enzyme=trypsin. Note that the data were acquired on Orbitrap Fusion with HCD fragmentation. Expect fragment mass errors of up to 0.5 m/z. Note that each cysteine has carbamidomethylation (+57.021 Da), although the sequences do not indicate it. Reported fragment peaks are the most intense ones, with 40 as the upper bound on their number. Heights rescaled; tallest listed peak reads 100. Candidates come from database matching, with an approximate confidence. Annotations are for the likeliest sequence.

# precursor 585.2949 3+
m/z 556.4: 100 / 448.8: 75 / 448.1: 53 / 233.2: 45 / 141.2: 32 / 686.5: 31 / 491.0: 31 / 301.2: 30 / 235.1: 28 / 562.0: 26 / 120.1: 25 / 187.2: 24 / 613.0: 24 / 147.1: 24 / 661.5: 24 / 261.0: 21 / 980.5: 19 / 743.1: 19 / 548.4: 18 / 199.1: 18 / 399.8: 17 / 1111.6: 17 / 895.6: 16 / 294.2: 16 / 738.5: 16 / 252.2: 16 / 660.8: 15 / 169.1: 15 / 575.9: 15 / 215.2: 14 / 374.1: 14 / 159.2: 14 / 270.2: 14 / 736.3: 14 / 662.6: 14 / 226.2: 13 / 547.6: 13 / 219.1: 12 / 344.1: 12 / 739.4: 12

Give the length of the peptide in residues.
A total of 17 residues.

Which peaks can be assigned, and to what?
147.1 (y1 +K) | 301.2 (y3 +PG) | 738.5 (y7) | 980.5 (y10 +GAN) | 491.0 (y10^2) | 1111.6 (y11 +M) | 556.4 (y11^2) | 613.0 (y12^2 +I) | 686.5 (y13^2 +F) | 743.1 (y14^2 +L) | 562.0 (y16^3 +PT) | 169.1 (b2 +AP) | 270.2 (b3 +T) | 252.2 (b3-H2O) | 141.2 (a2) | 120.1 (F immonium)

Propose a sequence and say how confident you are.
APTLFIMGANDHNAPGK [0.99]